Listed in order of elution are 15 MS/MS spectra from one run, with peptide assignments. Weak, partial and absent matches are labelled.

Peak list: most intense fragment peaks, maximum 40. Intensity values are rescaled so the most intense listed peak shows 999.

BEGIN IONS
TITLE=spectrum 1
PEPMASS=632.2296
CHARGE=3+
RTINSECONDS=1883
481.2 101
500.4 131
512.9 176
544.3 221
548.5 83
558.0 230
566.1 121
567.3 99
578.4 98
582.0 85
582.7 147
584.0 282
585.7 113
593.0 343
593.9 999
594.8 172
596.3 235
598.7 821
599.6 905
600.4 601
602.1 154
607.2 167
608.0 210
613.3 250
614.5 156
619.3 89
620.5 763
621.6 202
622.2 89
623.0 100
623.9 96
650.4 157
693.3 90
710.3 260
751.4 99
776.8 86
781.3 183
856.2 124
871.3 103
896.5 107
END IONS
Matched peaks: 481.2 y(4), 596.3 y(5) +D, 710.3 y(6) +N, 781.3 y(7) +A, 512.9 y(9) 2+ +QD, 620.5 y(11) 2+ +DT, 871.3 b(7), 500.4 b(8) 2+ +Q, 558.0 b(9) 2+ +D, 593.0 b(10) 2+ +A, 650.4 b(11) 2+ +N, 751.4 b(13) 2+ +DS, 544.3 b(10)-H3PO4 2+, 599.6 prec-H3PO4 3+
Putative peptide: RDTDS(ph)DTQDANDSSC(cam)K - toss-up, 60%; RDT(ph)DSDTQDANDSSC(cam)K - long shot, 25%; RDTDSDT(ph)QDANDSSC(cam)K - long shot, 15%

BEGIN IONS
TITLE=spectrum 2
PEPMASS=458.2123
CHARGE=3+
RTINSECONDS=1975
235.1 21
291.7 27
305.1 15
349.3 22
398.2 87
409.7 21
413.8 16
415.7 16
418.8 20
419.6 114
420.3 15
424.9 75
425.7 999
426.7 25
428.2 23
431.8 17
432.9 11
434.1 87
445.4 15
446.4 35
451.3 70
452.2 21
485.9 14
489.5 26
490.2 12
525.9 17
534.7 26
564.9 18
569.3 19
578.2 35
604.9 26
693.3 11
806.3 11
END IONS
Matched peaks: 434.1 y(4), 398.2 b(6) 2+, 534.7 b(9) 2+ +GSE, 235.1 b(4)-H3PO4 2+, 291.7 b(5)-H3PO4 2+, 349.3 b(6)-H3PO4 2+, 604.9 b(11)-H2O 2+, 425.7 prec-H3PO4 3+
Putative peptide: RRSS(ph)LDGSESAK - toss-up, 50%; RRS(ph)SLDGSESAK - toss-up, 50%

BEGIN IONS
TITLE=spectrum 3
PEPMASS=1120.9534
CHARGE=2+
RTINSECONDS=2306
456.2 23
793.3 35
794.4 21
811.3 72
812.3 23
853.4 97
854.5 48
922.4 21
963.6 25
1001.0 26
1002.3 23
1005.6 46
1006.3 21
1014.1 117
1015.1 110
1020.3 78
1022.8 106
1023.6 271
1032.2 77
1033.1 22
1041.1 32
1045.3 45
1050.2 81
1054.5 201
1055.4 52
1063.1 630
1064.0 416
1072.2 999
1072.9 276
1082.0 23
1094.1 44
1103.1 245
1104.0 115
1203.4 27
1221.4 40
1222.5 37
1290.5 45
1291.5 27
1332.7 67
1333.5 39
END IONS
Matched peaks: 456.2 y(4), 853.4 y(8), 1020.3 y(9) +S(ph), 1332.7 y(12) +PSQ, 963.6 y(17) 2+, 1063.1 y(19) 2+ +SL, 1221.4 b(11), 922.4 y(9)-H3PO4, 1002.3 y(9)-H2O, 1050.2 y(10)-H3PO4, 1054.5 y(19)-H2O 2+, 811.3 b(8)-H3PO4, 1203.4 b(11)-H2O, 1290.5 b(12)-H3PO4, 1072.2 prec-H3PO4 2+, 812.3 b(8)-H3PO4 isotope, 854.5 y(8) isotope, 1222.5 b(11) isotope, 1291.5 b(12)-H3PO4 isotope, 1333.5 y(12) isotope
Putative peptide: DSLSTHTS(ph)PSQS(ph)PNSVHGSR - toss-up, 40%; DSLS(ph)THTSPSQS(ph)PNSVHGSR - long shot, 20%; DSLST(ph)HTSPSQS(ph)PNSVHGSR - long shot, 10%; DSLSTHT(ph)SPSQS(ph)PNSVHGSR - long shot, 5%; another sequence or form - long shot, 25%

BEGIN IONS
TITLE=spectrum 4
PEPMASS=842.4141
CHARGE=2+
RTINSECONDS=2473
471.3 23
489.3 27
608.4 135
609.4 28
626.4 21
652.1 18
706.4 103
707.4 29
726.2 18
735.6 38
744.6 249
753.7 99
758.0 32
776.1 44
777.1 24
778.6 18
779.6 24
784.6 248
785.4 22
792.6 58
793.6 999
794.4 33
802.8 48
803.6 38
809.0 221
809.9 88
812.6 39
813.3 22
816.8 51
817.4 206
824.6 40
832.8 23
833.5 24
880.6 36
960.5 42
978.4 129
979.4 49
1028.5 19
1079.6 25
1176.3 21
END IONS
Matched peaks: 489.3 y(5), 784.6 y(7) +KS(ph), 978.4 y(9) +PP, 706.4 b(6), 803.6 b(7) +P, 471.3 y(5)-H2O, 880.6 y(9)-H3PO4, 960.5 y(9)-H2O, 608.4 b(6)-H3PO4, 793.6 prec-H3PO4 2+, 833.5 prec-H2O 2+, 707.4 b(6) isotope, 979.4 y(9) isotope
Putative peptide: VAVVRT(ph)PPKS(ph)PSASK - very likely, 85%; VAVVRT(ph)PPKSPSAS(ph)K - long shot, 5%; VAVVRT(ph)PPKSPS(ph)ASK - long shot, 5%
Mass error: -1.3 ppm

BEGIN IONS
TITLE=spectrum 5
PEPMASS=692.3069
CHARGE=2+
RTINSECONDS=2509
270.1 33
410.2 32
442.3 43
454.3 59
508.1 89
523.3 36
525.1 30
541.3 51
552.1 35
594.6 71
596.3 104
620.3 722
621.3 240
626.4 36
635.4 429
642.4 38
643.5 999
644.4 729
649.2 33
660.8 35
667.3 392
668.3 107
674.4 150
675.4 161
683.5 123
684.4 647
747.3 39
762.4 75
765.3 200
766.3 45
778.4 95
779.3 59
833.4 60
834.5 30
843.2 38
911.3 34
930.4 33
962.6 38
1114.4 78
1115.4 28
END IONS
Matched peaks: 508.1 y(4), 675.4 y(5) +S(ph), 843.2 y(7) +PA, 930.4 y(8) +S, 1114.4 y(10) +PS, 270.1 b(2) +RL, 454.3 b(4) +PS, 541.3 b(5) +S, 410.2 y(4)-H3PO4, 523.3 b(5)-H2O, 620.3 b(6)-H2O, 778.4 b(8)-H3PO4, 643.5 prec-H3PO4 2+, 683.5 prec-H2O 2+, 779.3 b(8)-H3PO4 isotope, 1115.4 y(10) isotope
Putative peptide: RLPSSPAS(ph)PS(ph)PK - likely, 80%; RLPSS(ph)PASPS(ph)PK - long shot, 10%

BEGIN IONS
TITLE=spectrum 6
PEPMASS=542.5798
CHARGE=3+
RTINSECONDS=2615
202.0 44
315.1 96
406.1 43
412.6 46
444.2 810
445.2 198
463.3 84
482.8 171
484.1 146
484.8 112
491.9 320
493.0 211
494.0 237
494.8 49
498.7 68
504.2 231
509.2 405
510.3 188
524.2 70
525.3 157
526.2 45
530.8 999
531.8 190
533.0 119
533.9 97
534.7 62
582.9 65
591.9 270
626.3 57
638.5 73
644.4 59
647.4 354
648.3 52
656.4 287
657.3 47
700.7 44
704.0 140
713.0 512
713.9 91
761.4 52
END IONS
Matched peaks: 412.6 y(7) 2+, 463.3 y(8) 2+ +T, 491.9 y(9) 2+ +G, 591.9 y(11) 2+ +TV, 656.4 y(12) 2+ +E, 713.0 y(13) 2+ +L, 202.0 b(2) +NS, 315.1 b(3) +L, 444.2 b(4) +E, 644.4 b(6) +TV, 482.8 y(9)-H2O 2+, 647.4 y(12)-H2O 2+, 704.0 y(13)-H2O 2+, 626.3 b(6)-H2O
Putative peptide: NSLETVGTPDS(ph)GRGR - likely, 70%; NSLETVGT(ph)PDSGRGR - long shot, 25%

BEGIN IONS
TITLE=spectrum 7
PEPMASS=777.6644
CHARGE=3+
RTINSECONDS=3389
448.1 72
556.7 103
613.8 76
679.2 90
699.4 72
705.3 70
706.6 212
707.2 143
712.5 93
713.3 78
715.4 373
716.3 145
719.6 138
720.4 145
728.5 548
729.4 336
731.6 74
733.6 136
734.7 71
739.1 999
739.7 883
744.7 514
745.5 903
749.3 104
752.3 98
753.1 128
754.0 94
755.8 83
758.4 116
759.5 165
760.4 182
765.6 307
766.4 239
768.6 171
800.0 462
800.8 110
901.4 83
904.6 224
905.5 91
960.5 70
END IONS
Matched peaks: 448.1 y(4), 715.4 y(7) +PGI, 901.4 y(8) +W, 904.6 y(18) 2+, 613.8 b(12)-H2O 2+, 800.0 b(15)-H2O 2+, 744.7 prec-H3PO4 3+, 716.3 y(7) isotope
Putative peptide: EARS(ph)PGHEGEGGGEWPGISGER - toss-up, 60%; another sequence or form - toss-up, 40%

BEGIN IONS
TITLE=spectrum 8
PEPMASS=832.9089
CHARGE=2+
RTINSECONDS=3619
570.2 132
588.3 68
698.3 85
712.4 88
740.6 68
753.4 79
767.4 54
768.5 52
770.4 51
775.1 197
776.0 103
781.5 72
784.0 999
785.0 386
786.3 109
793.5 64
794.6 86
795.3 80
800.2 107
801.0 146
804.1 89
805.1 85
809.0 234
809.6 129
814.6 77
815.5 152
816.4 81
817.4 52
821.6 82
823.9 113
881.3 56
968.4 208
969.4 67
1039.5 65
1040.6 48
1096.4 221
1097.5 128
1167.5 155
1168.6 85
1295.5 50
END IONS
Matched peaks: 588.3 y(5), 786.3 y(7) +PT, 712.4 b(6), 781.5 b(7)-H3PO4, 784.0 prec-H3PO4 2+, 823.9 prec-H2O 2+
Putative peptide: KLIDLES(ph)PTPESQK - very likely, 85%; another sequence or form - long shot, 15%
Mass error: -2.2 ppm

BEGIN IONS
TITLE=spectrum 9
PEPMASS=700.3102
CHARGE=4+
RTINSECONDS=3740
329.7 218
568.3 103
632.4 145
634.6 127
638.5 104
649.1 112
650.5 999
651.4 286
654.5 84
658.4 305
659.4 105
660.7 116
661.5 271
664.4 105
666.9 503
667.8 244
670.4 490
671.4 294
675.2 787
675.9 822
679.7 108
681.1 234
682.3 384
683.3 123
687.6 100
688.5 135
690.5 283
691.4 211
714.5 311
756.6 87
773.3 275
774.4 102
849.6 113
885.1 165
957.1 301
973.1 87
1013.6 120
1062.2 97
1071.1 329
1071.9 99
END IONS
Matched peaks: 658.4 y(6), 329.7 y(6) 2+, 773.3 y(7) +D, 849.6 b(16) 2+, 885.1 b(17) 2+ +A, 957.1 b(19) 2+ +SG, 638.5 b(19) 3+, 1013.6 b(20) 2+ +L, 1071.1 b(21) 2+ +D, 714.5 b(21) 3+, 675.9 prec-H3PO4 4+, 659.4 y(6) isotope, 774.4 y(7) isotope
Putative peptide: TAAPS(ph)PDRRDSAS(ph)PGAASGLDPLDSAR - long shot, 35%; TAAPS(ph)PDRRDS(ph)ASPGAASGLDPLDSAR - long shot, 10%; TAAPSPDRRDS(ph)AS(ph)PGAASGLDPLDSAR - long shot, 5%; another sequence or form - toss-up, 50%

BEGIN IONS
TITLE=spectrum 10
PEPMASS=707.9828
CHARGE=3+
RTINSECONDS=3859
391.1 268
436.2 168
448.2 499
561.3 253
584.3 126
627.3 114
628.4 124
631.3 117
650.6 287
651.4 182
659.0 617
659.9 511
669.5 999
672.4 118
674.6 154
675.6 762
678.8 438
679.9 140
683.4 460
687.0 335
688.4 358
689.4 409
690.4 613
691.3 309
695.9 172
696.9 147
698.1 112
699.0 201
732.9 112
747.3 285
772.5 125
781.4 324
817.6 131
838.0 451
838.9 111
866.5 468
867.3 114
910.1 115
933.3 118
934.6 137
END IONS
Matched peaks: 391.1 y(3) +SER, 448.2 y(4) +G, 561.3 y(5) +L, 690.4 y(6) +E, 747.3 y(7) +G, 933.3 y(9) +DA, 688.4 b(14) 2+, 781.4 b(16) 2+ +GE, 838.0 b(17) 2+ +L, 866.5 b(18) 2+ +G, 910.1 b(19) 2+ +S, 817.6 b(18)-H3PO4 2+, 772.5 y(15) 2+ or b(16)-H2O 2+, 675.6 prec-H3PO4 3+, 691.3 y(6) isotope
Putative peptide: SSPPPLSGAS(ph)EVDAGELGSER - toss-up, 40%; SS(ph)PPPLSGASEVDAGELGSER - long shot, 35%; S(ph)SPPPLSGASEVDAGELGSER - long shot, 10%; SSPPPLS(ph)GASEVDAGELGSER - long shot, 5%

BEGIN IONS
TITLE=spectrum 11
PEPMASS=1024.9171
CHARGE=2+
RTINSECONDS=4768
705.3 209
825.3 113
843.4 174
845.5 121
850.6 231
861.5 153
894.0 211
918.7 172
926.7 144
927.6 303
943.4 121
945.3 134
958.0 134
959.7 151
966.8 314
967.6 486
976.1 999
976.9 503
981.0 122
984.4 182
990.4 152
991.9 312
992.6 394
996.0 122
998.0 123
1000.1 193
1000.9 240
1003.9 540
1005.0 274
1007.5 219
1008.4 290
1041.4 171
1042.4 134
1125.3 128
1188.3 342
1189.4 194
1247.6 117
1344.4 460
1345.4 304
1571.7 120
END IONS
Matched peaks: 825.3 y(7), 1041.4 y(9) +SE, 1188.3 y(10) +F, 1344.4 y(12) +GV, 1571.7 y(15) +GGI, 850.6 y(17) 2+ +GA, 894.0 y(18) 2+ +S, 967.6 y(19) 2+ +F, 705.3 b(8), 861.5 b(10) +GV, 1008.4 b(11) +F, 943.4 y(9)-H3PO4, 843.4 b(10)-H2O, 990.4 b(11)-H2O, 976.1 prec-H3PO4 2+, 1042.4 y(9) isotope, 1345.4 y(12) isotope
Putative peptide: DFSGAGGIGVFSES(ph)SSVAS(ph)K - long shot, 15%; DFSGAGGIGVFSES(ph)SS(ph)VASK - long shot, 15%; DFSGAGGIGVFSESSS(ph)VAS(ph)K - long shot, 15%; DFSGAGGIGVFSESS(ph)SVAS(ph)K - long shot, 10%; another sequence or form - toss-up, 45%

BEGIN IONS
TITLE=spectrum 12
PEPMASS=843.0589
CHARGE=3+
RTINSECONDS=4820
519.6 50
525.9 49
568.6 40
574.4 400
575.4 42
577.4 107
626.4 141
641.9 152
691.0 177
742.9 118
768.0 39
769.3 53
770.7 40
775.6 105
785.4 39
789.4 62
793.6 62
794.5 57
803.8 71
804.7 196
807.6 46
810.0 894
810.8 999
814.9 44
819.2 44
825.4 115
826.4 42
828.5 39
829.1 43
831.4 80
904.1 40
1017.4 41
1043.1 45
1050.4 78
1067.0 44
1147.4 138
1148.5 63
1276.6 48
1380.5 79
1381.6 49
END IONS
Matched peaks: 825.4 y(7), 1050.4 y(9) +PQ, 1147.4 y(10) +P, 574.4 y(10) 2+, 1276.6 y(11) +E, 626.4 b(10) 2+, 1380.5 b(11) +E, 691.0 b(11) 2+, 577.4 b(10)-H3PO4 2+, 641.9 b(11)-H3PO4 2+, 831.4 b(15)-H3PO4 2+, 1067.0 b(18)-H2O 2+, 810.8 prec-H3PO4 3+, 826.4 y(7) isotope, 1148.5 y(10) isotope, 1381.6 b(11) isotope
Putative peptide: S(ph)RSERDVLLDEPPQGLYDAMR - toss-up, 50%; SRS(ph)ERDVLLDEPPQGLYDAMR - long shot, 35%

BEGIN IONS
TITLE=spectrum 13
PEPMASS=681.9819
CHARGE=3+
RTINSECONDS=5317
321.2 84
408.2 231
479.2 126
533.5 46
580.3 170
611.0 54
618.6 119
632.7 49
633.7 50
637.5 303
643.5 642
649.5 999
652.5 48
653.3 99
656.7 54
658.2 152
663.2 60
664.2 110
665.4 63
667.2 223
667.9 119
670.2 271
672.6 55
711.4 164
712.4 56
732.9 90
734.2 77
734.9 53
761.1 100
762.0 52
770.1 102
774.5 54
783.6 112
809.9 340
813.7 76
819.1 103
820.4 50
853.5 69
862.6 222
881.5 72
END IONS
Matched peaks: 321.2 y(3) +SSK, 479.2 y(5) +AS, 580.3 y(6) +T, 711.4 y(7) +M, 809.9 y(15) 2+, 667.2 b(13) 2+, 732.9 b(14) 2+ +M, 783.6 b(15) 2+ +T, 819.1 b(16) 2+ +A, 862.6 b(17) 2+ +S, 653.3 y(13)-H3PO4 2+, 761.1 y(15)-H3PO4 2+, 533.5 b(11)-H3PO4 2+, 618.6 b(13)-H3PO4 2+, 658.2 b(13)-H2O 2+, 774.5 b(15)-H2O 2+, 770.1 b(16)-H3PO4 2+, 853.5 b(17)-H2O 2+, 408.2 y(4) or b(5)-H2O, 649.5 prec-H3PO4 3+, 712.4 y(7) isotope
Putative peptide: SPPSGSQS(ph)LLEGIMTASSSK - toss-up, 45%; S(ph)PPSGSQSLLEGIMTASSSK - long shot, 25%; SPPSGS(ph)QSLLEGIMTASSSK - long shot, 15%; another sequence or form - long shot, 15%

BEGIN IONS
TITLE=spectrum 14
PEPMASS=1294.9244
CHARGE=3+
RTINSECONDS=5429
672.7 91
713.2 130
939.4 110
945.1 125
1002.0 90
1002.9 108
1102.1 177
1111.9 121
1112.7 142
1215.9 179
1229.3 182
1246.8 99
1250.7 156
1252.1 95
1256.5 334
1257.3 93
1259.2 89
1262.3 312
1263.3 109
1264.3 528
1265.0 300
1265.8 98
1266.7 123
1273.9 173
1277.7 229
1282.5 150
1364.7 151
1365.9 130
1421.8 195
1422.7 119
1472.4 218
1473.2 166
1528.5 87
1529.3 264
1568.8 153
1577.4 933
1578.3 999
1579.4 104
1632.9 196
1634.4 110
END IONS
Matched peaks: 1002.0 y(18) 2+, 1102.1 y(20) 2+ +TV, 1215.9 y(23) 2+ +AGV, 1264.3 y(24) 2+ +P, 1421.8 y(27) 2+ +DLS, 1472.4 y(28) 2+ +T, 1577.4 y(30) 2+ +PL, 713.2 b(6)-NH3, 1528.5 y(30)-H3PO4 2+ or y(29) 2+, 1262.3 prec-H3PO4 3+
Putative peptide: QEESQQPLTDLSPAGVTVLGAFGDS(ph)PTPTPDHEEPR - toss-up, 45%; QEESQQPLTDLSPAGVTVLGAFGDSPTPT(ph)PDHEEPR - long shot, 25%; QEESQQPLTDLSPAGVTVLGAFGDSPT(ph)PTPDHEEPR - long shot, 20%

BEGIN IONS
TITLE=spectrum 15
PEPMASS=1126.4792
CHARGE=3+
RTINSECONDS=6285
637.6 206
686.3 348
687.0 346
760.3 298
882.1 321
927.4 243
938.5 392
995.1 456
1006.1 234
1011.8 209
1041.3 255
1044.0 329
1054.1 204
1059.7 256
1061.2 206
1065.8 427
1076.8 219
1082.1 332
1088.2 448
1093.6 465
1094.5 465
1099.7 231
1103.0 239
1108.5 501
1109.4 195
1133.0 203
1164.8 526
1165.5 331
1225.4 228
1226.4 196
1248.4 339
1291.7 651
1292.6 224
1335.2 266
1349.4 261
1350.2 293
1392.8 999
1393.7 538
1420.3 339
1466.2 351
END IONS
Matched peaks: 927.4 y(8), 882.1 y(15) 2+, 938.5 y(16) 2+ +I, 995.1 y(17) 2+ +I, 1059.7 y(18) 2+ +E, 1164.8 y(20) 2+ +PI, 1248.4 y(21) 2+ +S(ph), 1291.7 y(22) 2+ +S, 1349.4 y(23) 2+ +D, 1392.8 y(24) 2+ +S, 1466.2 y(25) 2+ +F, 1011.8 y(26) 3+ +T, 1103.0 b(19) 2+, 1054.1 b(19)-H3PO4 2+, 637.6 y(12)-H3PO4 2+ or y(11) 2+
Putative peptide: ESETFSDSS(ph)PIEIIDEFPTFVSAKDDS(ph)PK - likely, 70%; ESETFSDS(ph)SPIEIIDEFPTFVSAKDDS(ph)PK - long shot, 10%; ESETFSDSS(ph)PIEIIDEFPTFVS(ph)AKDDSPK - long shot, 10%

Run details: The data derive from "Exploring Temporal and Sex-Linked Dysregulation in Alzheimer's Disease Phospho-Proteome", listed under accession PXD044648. The sample is from Mus musculus. Conditions of this sample: material: hippocampus; time: 9 months of age; extract: TiO2-enriched phosphopeptides. Proteins were cut into peptides with trypsin. The fragmentation method was CID, and the measurements were made on LTQ Orbitrap Elite. Fragment masses are of low resolution, good to about 0.5 m/z.